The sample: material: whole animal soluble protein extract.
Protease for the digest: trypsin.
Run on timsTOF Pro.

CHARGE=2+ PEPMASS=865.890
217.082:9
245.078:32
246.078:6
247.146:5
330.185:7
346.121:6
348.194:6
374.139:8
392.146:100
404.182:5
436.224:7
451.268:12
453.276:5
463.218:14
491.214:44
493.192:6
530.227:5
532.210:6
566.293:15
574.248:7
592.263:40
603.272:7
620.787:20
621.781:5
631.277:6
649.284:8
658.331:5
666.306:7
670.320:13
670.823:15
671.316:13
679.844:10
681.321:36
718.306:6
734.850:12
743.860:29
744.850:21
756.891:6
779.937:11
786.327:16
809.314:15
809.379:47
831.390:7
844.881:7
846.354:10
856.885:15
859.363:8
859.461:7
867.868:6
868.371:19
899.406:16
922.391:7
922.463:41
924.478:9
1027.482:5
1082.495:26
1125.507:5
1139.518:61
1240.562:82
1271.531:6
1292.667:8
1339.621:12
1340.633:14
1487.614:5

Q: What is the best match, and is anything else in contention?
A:
1. DEFVTGC[+57.0215]LQDDYLR | confident, 99%

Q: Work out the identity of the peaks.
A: 217.08: a2+, 245.08: b2+, 247.15: internal FV, 348.19: internal FVT, 374.14: b3-H2O+, 392.15: b3+, 451.27: y3+, 463.22: a4+, 491.21: b4+, 566.29: y4+, 574.25: b5-H2O+, 592.26: b5+, 620.79: y10++, 631.28: b6-H2O+, 649.28: b6+, 670.32: y11++, 670.82: y11++ isotope, 681.32: y5+, 734.85: y12-H2O++, 743.86: y12++, 809.31: b7+, 809.38: y6+, 856.89: p-H2O++, 922.39: b8+, 922.46: y7+, 1082.50: y8+, 1139.52: y9+, 1240.56: y10+, 1339.62: y11+, 1340.63: y11+ isotope

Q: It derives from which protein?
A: EF-hand domain-containing protein (EDS130_LOCUS27801, A0A814ZTP3, Adineta ricciae), residues 223 to 236 (shared; other genes: 3).

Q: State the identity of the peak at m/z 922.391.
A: m/z 922.391 is b8+: the first 8 residues (DEFVTGCL), charge 1+.

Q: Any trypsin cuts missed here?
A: None were missed.